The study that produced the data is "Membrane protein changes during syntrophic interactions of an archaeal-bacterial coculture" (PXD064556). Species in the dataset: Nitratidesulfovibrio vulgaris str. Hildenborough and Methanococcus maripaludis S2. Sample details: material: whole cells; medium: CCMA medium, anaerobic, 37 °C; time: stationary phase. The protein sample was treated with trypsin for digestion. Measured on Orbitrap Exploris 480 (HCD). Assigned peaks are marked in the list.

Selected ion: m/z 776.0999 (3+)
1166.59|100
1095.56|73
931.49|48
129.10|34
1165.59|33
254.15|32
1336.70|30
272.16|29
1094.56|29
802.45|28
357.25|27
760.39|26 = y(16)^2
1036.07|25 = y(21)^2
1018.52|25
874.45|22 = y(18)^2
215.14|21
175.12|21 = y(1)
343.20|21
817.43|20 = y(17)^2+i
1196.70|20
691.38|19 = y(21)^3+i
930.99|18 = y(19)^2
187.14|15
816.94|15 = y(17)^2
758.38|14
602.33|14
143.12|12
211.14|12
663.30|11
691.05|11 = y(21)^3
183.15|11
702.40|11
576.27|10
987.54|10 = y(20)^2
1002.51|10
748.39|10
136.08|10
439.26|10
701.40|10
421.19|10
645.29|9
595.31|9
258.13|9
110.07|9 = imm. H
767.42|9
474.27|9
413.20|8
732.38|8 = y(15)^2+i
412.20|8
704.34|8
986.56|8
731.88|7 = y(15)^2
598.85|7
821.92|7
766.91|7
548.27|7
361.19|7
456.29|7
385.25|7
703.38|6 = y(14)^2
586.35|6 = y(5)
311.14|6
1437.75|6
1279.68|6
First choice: AALPLLDLGGAASAPAVHDTPGRR
Est. probability: 90%
Also possible: -
Mods: none; Elemental formula: C101H168N32O31; Theoretical neutral mass: 2325.2553 Da; Precursor error: +9.7 ppm; Intensity explained: 21%; Bonds covered: 10 of 23; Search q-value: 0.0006; Source protein: DNA 3'-5' helicase (DVU_0453, Q72EW5); Organism: Nitratidesulfovibrio vulgaris; Observed mass: 2325.278 Da; Order taken from the database: A1-L3, A11-D19, T20-R23
Another precursor seems to contribute: ITGIAYETVQLADR/2 at m/z 775.41, with b(2) 215.14 | b(3) 272.16 | y(3) 361.19 | b(4) 385.25 | b(5) 456.29 | y(4) 474.27 | y(5) 602.33 | y(6) 701.40 | b(7) 748.39 | y(7) 802.45 | y(8) 931.49 | y(9) 1094.56 | y(10) 1165.59